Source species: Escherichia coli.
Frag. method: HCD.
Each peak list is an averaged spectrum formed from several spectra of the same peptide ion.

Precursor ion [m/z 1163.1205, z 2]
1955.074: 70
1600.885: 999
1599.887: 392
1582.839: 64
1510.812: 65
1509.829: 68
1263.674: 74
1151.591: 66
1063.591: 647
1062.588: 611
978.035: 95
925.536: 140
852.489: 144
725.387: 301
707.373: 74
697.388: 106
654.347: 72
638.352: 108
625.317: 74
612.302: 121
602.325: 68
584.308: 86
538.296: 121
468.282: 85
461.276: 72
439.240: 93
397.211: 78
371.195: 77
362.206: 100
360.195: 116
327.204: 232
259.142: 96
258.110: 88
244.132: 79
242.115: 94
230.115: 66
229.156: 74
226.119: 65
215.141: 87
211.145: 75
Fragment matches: y4 362.206; y5 461.276; y10 1062.588; y19 1955.074; y19^2 978.035; b4 371.195; b7 612.302; b8 725.387; b13 1263.674; b8-H2O 707.373; a7 584.308; a8 697.388; internal IP 211.145; internal PSG 242.115; internal GEA 258.110; internal NLV 327.204; internal VPY 360.195; internal PYLLD 602.325; y10+i 1063.591
Rank 1: IGEAPSGIPN(deam)NLVPYLLDVASGK
How sure: 55%
Competing matches: IGEAPSGIPNN(deam)LVPYLLDVASGK, probability 35%
Localization is not certain.